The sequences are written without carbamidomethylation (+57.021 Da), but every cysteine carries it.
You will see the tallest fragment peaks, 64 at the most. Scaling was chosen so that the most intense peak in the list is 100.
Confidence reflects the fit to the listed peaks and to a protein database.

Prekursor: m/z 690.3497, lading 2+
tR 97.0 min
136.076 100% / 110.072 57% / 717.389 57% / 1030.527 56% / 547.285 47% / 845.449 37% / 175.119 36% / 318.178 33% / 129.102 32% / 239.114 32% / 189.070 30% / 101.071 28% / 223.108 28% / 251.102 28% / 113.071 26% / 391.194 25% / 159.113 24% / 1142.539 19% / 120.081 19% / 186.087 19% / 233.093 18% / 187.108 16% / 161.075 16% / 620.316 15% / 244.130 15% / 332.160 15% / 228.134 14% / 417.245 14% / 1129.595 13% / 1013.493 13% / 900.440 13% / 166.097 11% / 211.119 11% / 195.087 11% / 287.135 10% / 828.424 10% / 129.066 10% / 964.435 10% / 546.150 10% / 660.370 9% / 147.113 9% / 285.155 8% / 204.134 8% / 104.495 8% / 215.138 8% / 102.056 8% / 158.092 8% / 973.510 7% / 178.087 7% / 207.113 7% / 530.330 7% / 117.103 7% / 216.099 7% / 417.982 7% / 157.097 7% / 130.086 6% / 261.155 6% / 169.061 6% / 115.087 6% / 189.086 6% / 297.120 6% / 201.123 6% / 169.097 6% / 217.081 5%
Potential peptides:
1. YSVGQQGIGVSER [secure]
Mods: none
Elemental formula: C58H94N18O21
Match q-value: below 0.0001
Measured neutral mass: 1378.685 Da
Order taken from the database: Y1-S2, G9-V10, S11-E12
Annotation:
136.076 100% "Imm-Y" / 110.072 57% "unknown" / 717.389 57% "y7+" / 1030.527 56% "y10+" / 547.285 47% "y5+" / 845.449 37% "y8+" / 175.119 36% "y1+" / 318.178 33% "unknown" / 129.102 32% "internal VG-CO" / 239.114 32% "unknown" / 189.070 30% "unknown" / 101.071 28% "Imm-Q" / 223.108 28% "a2+" / 251.102 28% "b2+" / 113.071 26% "unknown" / 391.194 25% "y3+" / 159.113 24% "internal SV-CO" / 1142.539 19% "unknown" / 120.081 19% "unknown" / 186.087 19% "internal GQ" / 233.093 18% "b2-H2O+" / 187.108 16% "internal SV" / 161.075 16% "unknown" / 620.316 15% "unknown" / 244.130 15% "internal SVG" / 332.160 15% "b3-H2O+" / 228.134 14% "internal GIG" / 417.245 14% "unknown" / 1129.595 13% "y11+" / 1013.493 13% "y10-NH3+" / 900.440 13% "unknown" / 166.097 11% "unknown" / 211.119 11% "unknown" / 195.087 11% "unknown" / 287.135 10% "y2-NH3+" / 828.424 10% "y8-NH3+" / 129.066 10% "unknown" / 964.435 10% "unknown" / 546.150 10% "unknown" / 660.370 9% "y6+" / 147.113 9% "unknown" / 285.155 8% "internal VGQ" / 204.134 8% "unknown" / 104.495 8% "unknown" / 215.138 8% "unknown" / 102.056 8% "Imm-E" / 158.092 8% "y1-NH3+" / 973.510 7% "y9+" / 178.087 7% "unknown" / 207.113 7% "unknown" / 530.330 7% "unknown" / 117.103 7% "unknown" / 216.099 7% "unknown" / 417.982 7% "unknown" / 157.097 7% "internal VG" / 130.086 6% "unknown" / 261.155 6% "unknown" / 169.061 6% "unknown" / 115.087 6% "unknown" / 189.086 6% "internal SE-CO" / 297.120 6% "unknown" / 201.123 6% "unknown" / 169.097 6% "internal SV-H2O" / 217.081 5% "internal SE"

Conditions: The material is from Bordetella bronchiseptica. Digestion enzyme: trypsin. Measurements were performed with Q Exactive as the instrument.